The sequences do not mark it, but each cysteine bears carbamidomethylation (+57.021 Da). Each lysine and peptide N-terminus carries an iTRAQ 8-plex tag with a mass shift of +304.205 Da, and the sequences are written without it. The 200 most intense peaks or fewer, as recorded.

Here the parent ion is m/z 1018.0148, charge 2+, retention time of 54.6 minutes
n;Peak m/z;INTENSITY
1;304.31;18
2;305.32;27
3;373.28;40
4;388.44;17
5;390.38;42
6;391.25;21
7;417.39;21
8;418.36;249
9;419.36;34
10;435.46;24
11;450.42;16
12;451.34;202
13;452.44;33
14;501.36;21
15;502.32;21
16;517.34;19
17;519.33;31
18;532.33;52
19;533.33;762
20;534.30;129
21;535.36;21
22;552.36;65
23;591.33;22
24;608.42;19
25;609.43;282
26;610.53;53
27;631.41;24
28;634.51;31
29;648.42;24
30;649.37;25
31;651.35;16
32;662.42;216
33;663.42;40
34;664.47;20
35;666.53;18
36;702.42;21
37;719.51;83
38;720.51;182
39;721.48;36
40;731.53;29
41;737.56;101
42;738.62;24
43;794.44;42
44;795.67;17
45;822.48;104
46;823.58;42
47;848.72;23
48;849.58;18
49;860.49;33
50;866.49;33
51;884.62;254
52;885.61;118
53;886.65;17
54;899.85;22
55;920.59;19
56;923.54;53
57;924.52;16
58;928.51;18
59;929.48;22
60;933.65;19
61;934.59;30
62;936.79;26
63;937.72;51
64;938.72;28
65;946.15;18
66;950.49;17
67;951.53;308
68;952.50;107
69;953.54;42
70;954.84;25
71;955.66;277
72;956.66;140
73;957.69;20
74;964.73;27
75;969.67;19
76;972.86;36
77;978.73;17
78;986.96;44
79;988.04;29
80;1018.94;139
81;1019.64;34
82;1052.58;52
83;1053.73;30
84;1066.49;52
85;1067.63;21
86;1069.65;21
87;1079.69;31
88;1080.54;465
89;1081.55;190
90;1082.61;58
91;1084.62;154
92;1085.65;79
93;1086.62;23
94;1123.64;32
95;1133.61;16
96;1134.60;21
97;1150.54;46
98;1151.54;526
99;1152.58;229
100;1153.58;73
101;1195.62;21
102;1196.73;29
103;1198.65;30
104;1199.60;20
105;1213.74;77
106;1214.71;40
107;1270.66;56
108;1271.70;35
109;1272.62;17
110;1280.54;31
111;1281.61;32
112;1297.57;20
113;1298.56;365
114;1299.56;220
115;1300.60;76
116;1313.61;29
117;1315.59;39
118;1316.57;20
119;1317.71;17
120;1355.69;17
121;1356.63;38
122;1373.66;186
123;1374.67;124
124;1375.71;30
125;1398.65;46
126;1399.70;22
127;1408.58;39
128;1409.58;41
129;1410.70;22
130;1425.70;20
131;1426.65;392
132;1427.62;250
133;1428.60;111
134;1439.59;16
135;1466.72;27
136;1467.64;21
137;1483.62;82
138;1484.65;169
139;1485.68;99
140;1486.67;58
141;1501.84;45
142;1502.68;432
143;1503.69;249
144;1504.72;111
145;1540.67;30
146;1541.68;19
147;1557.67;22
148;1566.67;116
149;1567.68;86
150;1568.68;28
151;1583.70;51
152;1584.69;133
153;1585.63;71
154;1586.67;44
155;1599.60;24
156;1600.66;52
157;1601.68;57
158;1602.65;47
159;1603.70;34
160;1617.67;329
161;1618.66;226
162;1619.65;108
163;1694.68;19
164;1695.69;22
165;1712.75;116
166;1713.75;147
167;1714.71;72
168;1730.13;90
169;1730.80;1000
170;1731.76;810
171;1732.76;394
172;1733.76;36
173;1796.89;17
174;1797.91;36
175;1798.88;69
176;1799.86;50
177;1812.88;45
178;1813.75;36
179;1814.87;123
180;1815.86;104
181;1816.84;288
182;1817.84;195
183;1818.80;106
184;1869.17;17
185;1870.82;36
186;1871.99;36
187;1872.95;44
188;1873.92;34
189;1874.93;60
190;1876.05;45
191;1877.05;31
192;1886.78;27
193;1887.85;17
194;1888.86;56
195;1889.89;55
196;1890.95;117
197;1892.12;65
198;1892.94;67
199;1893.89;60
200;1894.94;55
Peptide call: LDECEEAFQGTK 99%
Modifications: only the fixed ones; Elemental formula: C73[13C]14H139N21[15N]2O30S; Monoisotopic mass: 2034.0189 Da; Share of listed intensity explained: 54%; Cleavages seen: 11 of 11
Fragment ions: y1+ +K at 451.34, y2+ +T at 552.36, y3+ +G at 609.43, y4+ +Q at 737.56, y5+ +F at 884.62, y6+ +A at 955.66, y7+ +E at 1084.62, y8+ +E at 1213.74, y9+ +C at 1373.66, y10+ +E at 1502.68, y11+ +D at 1617.67, b1+ +L at 418.36, b2+ +D at 533.33, b3+ +E at 662.42, b4+ +C at 822.48, b5+ +E at 951.53, b6+ +E at 1080.54, b7+ +A at 1151.54, b8+ +F at 1298.56, b9+ +Q at 1426.65, b10+ +G at 1483.62, b11+ +T at 1584.69, y4-H2O+ at 719.51, y4-NH3+ at 720.51, y5-H2O+ at 866.49, y8-H2O+ at 1195.62, y9-H2O+ at 1355.69, y9-NH3+ at 1356.63, y10-H2O+ at 1484.65, b8-H2O+ at 1280.54, b9-H2O+ at 1408.58, b9-NH3+ at 1409.58, b10-NH3+ at 1466.72, b11-H2O+ at 1566.67, a1+ at 390.38, a4+ at 794.44, a5+ at 923.54, a8+ at 1270.66, a9+ at 1398.65, b1+ isotope at 419.36, y1+ isotope at 452.44, b2+ isotope at 534.30, y3+ isotope at 610.53, b3+ isotope at 663.42, y4-NH3+ isotope at 721.48, y4+ isotope at 738.62, b4+ isotope at 823.58, y5+ isotope at 885.61, b5+ isotope at 952.50, y6+ isotope at 956.66, b6+ isotope at 1081.55, y7+ isotope at 1085.65, b7+ isotope at 1152.58, y8+ isotope at 1214.71, b8+ isotope at 1299.56, y9+ isotope at 1374.67, b9-NH3+ isotope at 1410.70, b9+ isotope at 1427.62, b10-NH3+ isotope at 1467.64, y10+ isotope at 1503.69, b11+ isotope at 1585.63, y11+ isotope at 1618.66

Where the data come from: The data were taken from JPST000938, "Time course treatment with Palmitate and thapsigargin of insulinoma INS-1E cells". Sampled organism(s): Rattus rattus. Proteolysis: trypsin. The instrument in this experiment was LTQ Orbitrap Velos; ions were fragmented by CID. MS2 resolution: low (0.5 m/z tolerance).